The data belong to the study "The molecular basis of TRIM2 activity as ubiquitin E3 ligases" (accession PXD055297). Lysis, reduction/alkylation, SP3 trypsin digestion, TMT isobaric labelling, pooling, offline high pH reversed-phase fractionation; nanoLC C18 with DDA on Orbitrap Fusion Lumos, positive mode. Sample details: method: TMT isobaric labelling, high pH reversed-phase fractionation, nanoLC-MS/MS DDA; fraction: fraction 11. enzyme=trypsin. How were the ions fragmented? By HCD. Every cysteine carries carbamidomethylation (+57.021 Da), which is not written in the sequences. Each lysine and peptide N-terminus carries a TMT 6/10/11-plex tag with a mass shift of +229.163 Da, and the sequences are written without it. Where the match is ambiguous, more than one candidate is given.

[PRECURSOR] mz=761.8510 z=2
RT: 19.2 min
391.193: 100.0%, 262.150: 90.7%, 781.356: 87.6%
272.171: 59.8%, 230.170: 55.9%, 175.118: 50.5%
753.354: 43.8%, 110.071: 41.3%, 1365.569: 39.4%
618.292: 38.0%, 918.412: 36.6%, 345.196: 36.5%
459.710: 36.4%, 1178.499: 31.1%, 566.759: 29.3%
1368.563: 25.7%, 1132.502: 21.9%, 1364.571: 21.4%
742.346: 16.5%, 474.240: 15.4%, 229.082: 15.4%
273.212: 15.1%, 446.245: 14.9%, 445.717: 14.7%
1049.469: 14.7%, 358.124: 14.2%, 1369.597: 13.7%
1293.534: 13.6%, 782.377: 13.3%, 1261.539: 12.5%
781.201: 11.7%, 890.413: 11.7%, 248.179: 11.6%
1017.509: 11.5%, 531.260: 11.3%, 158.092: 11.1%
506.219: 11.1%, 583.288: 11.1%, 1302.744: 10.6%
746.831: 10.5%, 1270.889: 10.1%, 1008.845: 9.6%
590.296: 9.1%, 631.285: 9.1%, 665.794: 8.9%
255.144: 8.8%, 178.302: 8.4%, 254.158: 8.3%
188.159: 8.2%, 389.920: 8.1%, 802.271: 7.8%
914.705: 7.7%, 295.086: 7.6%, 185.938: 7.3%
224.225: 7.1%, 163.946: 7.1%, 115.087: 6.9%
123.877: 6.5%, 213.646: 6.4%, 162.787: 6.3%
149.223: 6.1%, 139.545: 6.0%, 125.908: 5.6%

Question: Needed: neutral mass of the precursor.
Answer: The calculation (m/z − 1.00728) × 2 returns 1521.687 Da.

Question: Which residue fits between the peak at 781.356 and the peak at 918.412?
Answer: Gap 137.056: histidine (H), residue mass 137.059.

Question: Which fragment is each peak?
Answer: y1 +R 175.118, y2 +S 262.150, y3 +E 391.193, y4 +D 506.219, y6 +HV 742.346, y9 +GSY 1049.469, y10 +E 1178.499, b1 +D 345.196, b2 +E 474.240, b3 +G 531.260, b4 +S 618.292, b5 +Y 781.356, b6 +H 918.412, b6++ 459.710, b8 +VD 1132.502, b8++ 566.759, b9 +E 1261.539, b9++ 631.285, y1-NH3 158.092, b10-H2O++ 665.794, a2 446.245, a4 590.296, a6 890.413, H immonium 110.071, cleaved tag 230.170

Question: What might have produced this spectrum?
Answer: DEGSYHVDESR
Confidence: 0.99
Alternatives: nothing close

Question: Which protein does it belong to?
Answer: Neurexin-1 (NRXN1, Q9ULB1, Homo sapiens), residues 1429 to 1439; the same sequence is also encoded elsewhere (other genes: 1).

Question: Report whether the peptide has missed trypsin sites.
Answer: Count: 0.

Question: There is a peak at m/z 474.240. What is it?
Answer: The identity of the m/z 474.240 peak is b2: the first 2 residues (DE), charge 1+.